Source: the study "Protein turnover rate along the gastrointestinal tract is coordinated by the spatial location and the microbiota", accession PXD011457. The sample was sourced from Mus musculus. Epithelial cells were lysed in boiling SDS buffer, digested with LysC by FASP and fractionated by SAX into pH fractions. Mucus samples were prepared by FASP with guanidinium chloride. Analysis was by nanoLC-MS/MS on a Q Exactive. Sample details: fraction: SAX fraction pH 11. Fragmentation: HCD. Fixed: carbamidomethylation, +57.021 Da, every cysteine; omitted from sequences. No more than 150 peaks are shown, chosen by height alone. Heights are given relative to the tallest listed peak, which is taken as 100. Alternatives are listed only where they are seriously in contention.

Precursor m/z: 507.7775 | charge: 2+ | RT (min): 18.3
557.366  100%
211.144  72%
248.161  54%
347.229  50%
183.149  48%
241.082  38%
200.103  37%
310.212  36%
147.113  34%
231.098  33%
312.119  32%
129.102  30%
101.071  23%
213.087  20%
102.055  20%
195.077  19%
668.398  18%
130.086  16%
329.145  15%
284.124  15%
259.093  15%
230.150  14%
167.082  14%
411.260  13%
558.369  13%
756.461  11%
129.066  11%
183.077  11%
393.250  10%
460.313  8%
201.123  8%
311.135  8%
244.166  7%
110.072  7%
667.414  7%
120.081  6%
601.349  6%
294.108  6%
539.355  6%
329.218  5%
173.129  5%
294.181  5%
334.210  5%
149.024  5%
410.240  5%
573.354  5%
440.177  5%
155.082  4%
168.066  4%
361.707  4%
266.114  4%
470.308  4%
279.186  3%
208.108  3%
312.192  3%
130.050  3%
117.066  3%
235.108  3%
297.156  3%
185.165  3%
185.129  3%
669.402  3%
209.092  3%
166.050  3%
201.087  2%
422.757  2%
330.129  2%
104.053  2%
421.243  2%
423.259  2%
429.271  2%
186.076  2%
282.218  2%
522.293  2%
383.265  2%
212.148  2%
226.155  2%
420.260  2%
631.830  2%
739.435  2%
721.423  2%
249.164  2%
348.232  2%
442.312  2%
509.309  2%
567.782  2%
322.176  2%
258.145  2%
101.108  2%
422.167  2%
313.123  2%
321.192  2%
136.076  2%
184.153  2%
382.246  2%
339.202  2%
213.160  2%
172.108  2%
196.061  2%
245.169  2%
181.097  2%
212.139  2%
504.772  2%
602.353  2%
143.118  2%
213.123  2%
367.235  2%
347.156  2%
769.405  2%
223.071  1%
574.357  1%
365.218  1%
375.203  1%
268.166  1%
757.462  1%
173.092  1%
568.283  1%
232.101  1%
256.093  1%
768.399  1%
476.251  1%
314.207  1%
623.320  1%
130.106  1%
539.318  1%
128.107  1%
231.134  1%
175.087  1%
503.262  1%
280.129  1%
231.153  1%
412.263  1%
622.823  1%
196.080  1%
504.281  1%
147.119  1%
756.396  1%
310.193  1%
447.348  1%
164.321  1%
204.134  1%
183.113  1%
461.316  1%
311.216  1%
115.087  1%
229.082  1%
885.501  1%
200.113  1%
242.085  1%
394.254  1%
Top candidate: EEAQPIVTK (very strong)
Molecular formula: C44H75N11O16; Theoretical neutral mass: 1013.5393 Da; Error: +1.1 ppm; Bond coverage: 8 of 8; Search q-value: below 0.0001; Observed mass: 1013.540 Da
Fragment assignments: y(5)+ 557.366 | internal PI 211.144 | y(2)+ 248.161 | y(3)+ 347.229 | internal PI-CO 183.149 | b(2)-H2O+ 241.082 | internal AQ 200.103 | internal PIV 310.212 | y(1)+ 147.113 | a(2)+ 231.098 | b(3)-H2O+ 312.119 | y(1)-H2O+ 129.102 | immonium Q 101.071 | a(1)+ 102.055 | y(6)-NH3+ 668.398 | y(1)-NH3+ 130.086 | internal EAQ 329.145 | b(2)+ 259.093 | y(2)-H2O+ 230.150 | internal PIVT 411.260 | y(5)+ 13C 558.369 | y(7)+ 756.461 | internal EA-H2O 183.077 | y(4)+ 460.313 | internal VT 201.123 | internal EAQ-H2O 311.135 | y(6)-H2O+ 667.414 | y(5)-H2O+ 539.355 | y(3)-H2O+ 329.218 | internal VT-CO 173.129 | y(6)-H2O++ 334.210 | internal AQPI 410.240 | b(4)-H2O+ 440.177 | y(5)++ 279.186 | internal AQP 297.156 | internal IV-CO 185.165 | y(6)-NH3+ 13C 669.402 | internal EA 201.087 | b(3)+ 330.129 | internal PI 13C 212.148 | y(7)-NH3+ 739.435 | y(2)+ 13C 249.164 | y(3)+ 13C 348.232 | immonium K 101.108 | b(3)-H2O+ 13C 313.123 | internal PI-CO 13C 184.153 | internal QPI 339.202 | internal IV 213.160 | internal AQ-CO 172.108 | y(7)+ 13C 757.462 | internal EA-CO 173.092 | a(2)+ 13C 232.101 | internal IVT 314.207 | y(1)-H2O+ 13C 130.106 | y(2)-NH3+ 231.134 | y(2)-H2O+ 13C 231.153 | internal PIVT 13C 412.263 | internal VT-H2O 183.113 | y(4)+ 13C 461.316 | internal PIV 13C 311.216 | y(8)+ 885.501 | b(2)-H2O+ 13C 242.085